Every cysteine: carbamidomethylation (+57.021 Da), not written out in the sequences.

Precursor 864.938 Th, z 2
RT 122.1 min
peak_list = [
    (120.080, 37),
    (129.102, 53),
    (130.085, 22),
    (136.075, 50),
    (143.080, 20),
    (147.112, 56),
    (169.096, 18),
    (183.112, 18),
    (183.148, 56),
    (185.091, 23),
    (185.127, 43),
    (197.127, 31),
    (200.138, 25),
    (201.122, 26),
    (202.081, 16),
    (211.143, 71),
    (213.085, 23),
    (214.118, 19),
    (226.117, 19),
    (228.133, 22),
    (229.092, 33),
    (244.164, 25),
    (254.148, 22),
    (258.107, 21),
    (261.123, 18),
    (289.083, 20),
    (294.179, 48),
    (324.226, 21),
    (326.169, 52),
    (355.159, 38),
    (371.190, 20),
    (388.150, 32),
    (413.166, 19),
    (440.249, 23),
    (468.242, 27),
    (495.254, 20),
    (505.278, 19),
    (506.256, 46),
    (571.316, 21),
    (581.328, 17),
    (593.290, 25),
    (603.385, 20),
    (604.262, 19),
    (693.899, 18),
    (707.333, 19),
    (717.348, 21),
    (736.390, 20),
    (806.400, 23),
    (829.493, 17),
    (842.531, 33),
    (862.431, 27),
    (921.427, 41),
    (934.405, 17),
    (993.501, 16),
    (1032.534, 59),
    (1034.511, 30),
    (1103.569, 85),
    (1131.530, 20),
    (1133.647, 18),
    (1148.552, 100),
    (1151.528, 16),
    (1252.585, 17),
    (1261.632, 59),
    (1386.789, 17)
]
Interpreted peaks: y(1)+ +K = 147.112, y(2)+ +F = 294.179, y(4)+ +PD = 506.256, y(5)+ +S = 593.290, y(6)+ +N = 707.333, y(7)+ +V = 806.400, y(8)+ +D = 921.427, y(9)+ +L = 1034.511, y(10)+ +N = 1148.552, y(11)+ +I = 1261.632, y(13)++ +PL = 736.390, b(2)+ +AA = 143.080, b(3)+ +D = 258.107, b(4)+ +P = 355.159, b(5)+ +L = 468.242, b(6)+ +I = 581.328, y(1)-H2O+ = 129.102, y(1)-NH3+ = 130.085, y(10)-NH3+ = 1131.530, a(5)+ = 440.249, internal-PLI = 324.226, internal-DPL = 326.169, F immonium = 120.080
Likeliest peptide: AADPLINLDVNSPDFK
Estimated confidence: 0.90
Modifications: none
Chemical formula: C77H121N19O26
Calculated mass: 1727.8730 Da
Explained intensity: 43%
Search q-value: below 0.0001
Source protein: RNA transcription, translation and transport factor protein (RTRAF, A0A671U7G7)
Location: 112-127
Taxon: Sparus aurata
Likely interfering peptide: LAVNNIAGIEEVNMIK/2 at m/z 864.47, with b(2)+ = 185.127, y(4)+ = 505.278, y(7)+ = 862.431, y(9)+ = 1032.534, y(10)+ = 1103.569

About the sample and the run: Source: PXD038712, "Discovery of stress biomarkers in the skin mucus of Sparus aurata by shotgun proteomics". The biological material was derived from Sparus aurata. Recorded for this sample: material: skin mucus; treatment: repeated net-handling. Digested with trypsin. Instrument | Q Exactive.